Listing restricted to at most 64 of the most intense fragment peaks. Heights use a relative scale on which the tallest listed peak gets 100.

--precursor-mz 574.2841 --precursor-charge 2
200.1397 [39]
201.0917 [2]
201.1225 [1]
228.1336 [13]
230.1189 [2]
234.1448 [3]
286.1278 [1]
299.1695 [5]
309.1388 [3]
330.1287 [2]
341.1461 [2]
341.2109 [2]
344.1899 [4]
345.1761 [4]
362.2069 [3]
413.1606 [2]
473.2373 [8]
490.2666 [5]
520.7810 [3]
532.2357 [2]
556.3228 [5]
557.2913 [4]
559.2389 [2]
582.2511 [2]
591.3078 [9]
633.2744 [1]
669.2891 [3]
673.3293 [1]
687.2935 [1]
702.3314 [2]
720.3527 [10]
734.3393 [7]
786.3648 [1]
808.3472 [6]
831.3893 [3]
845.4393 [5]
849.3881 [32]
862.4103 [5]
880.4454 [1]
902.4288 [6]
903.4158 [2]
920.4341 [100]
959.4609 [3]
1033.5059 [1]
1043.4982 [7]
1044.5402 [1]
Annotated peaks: y8 920.4341, a2 200.1397, y7 849.3881, b2 228.1336, y6 720.3527, y5 591.3078, y4-NH3 473.2373, y8-H2O 902.4288, b3 299.1695, y4 490.2666, y3-NH3 345.1761, y3-H2O 344.1899, y2 234.1448, y3 362.2069, y7-H2O 831.3893, int(AEE) 330.1287, y6-H2O 702.3314, y8-NH3 903.4158, y9 1033.5059, b7 786.3648
Proposed peptide: NIAEETQQSK
Confidence in the match: 99%
Modifications: none | Chemical formula: C46H78N14O20 | Monoisotopic mass: 1146.5517 Da | Precursor error: +1.7 ppm | Share of listed intensity explained: 76% | Bond coverage: 8 of 9 | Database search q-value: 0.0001 | Measured neutral mass: 1146.554 Da

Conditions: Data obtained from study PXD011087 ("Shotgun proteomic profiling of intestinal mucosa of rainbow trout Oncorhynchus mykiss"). The specimen is from Oncorhynchus mykiss. The sample: material: posterior intestinal mucosa; treatment: mock exposure (sterile tryptic soya broth); time: 3 days post exposure; extract: FASP tryptic digest. The protease used was trypsin. These spectra were measured on TripleTOF 5600.